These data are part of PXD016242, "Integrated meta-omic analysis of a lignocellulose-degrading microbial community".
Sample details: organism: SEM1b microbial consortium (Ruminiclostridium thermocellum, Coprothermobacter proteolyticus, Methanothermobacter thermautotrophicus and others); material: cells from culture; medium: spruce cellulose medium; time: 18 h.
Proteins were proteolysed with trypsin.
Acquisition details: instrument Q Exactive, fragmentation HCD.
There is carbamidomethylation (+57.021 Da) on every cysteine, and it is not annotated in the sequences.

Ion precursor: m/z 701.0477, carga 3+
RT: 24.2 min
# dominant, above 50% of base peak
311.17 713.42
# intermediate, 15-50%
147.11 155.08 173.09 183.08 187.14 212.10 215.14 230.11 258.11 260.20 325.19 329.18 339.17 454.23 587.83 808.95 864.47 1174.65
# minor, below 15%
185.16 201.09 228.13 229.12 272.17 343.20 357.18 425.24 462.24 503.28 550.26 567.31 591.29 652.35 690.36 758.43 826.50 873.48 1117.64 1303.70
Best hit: EAGVQTIVEGPGHIPLNEIK
Match confidence: 99%
Other candidates: -
Modified residues: none
Calculated mass: 2100.1215 Da
Intensity explained: 81%
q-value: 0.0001
Source protein: Phosphomethylpyrimidine synthase 1 (thiC1, O27586)
Location: 257-276
Protein's organism: Methanothermobacter thermautotrophicus
Observed mass: 2100.121 Da
Residues whose order the peaks leave open: E1-A2, I7-V8, P11-H13, P15-L16, N17-E18
Labelled peaks: 147.11 y(1) | 155.08 int GP | 173.09 a(2) | 183.08 b(2)-H2O | 187.14 int TI-CO | 201.09 b(2) | 212.10 int GPG | 215.14 int TI | 228.13 int VQ | 229.12 int VE | 230.11 a(3) | 258.11 b(3) | 260.20 y(2) | 325.19 int PLN | 329.18 a(4) | 339.17 b(4)-H2O | 343.20 int QTI | 357.18 b(4) | 454.23 int PLNE | 503.28 y(4) | 567.31 int PLNEI | 587.83 y(11)^2+ | 652.35 y(12)^2+ | 713.42 y(6) | 758.43 y(14)^2+ | 808.95 y(15)^2+ | 826.50 y(7) | 864.47 y(16)-NH3^2+ | 1117.64 y(10) | 1174.65 y(11) | 1303.70 y(12)